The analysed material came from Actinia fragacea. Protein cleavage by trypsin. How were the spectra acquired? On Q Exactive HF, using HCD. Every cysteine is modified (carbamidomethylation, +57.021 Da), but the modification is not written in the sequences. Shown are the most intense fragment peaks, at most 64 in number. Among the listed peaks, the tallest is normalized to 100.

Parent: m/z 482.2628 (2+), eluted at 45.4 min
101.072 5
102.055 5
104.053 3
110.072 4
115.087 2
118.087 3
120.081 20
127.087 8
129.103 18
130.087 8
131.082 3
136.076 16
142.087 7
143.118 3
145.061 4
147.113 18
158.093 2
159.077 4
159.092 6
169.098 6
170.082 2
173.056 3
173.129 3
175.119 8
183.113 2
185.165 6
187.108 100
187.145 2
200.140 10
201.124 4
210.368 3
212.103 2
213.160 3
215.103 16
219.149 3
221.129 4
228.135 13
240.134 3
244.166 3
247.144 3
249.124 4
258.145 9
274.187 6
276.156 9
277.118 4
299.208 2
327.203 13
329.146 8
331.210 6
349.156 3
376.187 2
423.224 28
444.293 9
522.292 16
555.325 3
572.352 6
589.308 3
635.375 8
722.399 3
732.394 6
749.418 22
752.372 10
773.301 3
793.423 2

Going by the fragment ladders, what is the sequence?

Precursor m/z 482.2628, charge 2+, neutral mass 962.511 Da.

Here is the y series, read from the C-terminus and starting from water plus a proton (19.018):
y1 147.113: +128.095 = K
y2 276.156: +129.043 = E
y3 423.224: +147.068 = F
y4 522.292: +99.068 = V
y5 635.375: +113.083 = L/I
y6 749.418: +114.043 = N
The last y ion falls 214.10 short of MH+, which corresponds to a gap, perhaps D + V

b ladder, starting at 1.007 for a proton, read from the N-terminus:
b2 215.103: +214.096 = a gap, perhaps D + V
b3 329.146: +114.043 = N

From these steps alone: <gap 214.096>NLVFEK. L stands for leucine or isoleucine, which have the same mass.

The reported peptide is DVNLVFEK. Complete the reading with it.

Gap 214.096 -> DV (214.095)
Total: 962.507 Da calculated, 962.511 Da from the precursor.

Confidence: 99%
Labelled peaks: 102.055 [imm. E], 120.081 [imm. F], 129.103 [y1-H2O], 130.087 [y1-NH3], 147.113 [y1], 185.165 [int(LV-CO)], 187.108 [a2], 200.140 [int(NL-CO)], 213.160 [int(LV)], 215.103 [b2], 219.149 [int(VF-CO)], 228.135 [int(NL)], 247.144 [int(VF)], 249.124 [int(FE-CO)], 258.145 [y2-H2O], 276.156 [y2], 277.118 [int(FE)], 327.203 [int(VNL)], 329.146 [b3], 376.187 [int(VFE)], 423.224 [y3], 522.292 [y4], 635.375 [y5], 732.394 [y6-NH3], 749.418 [y6]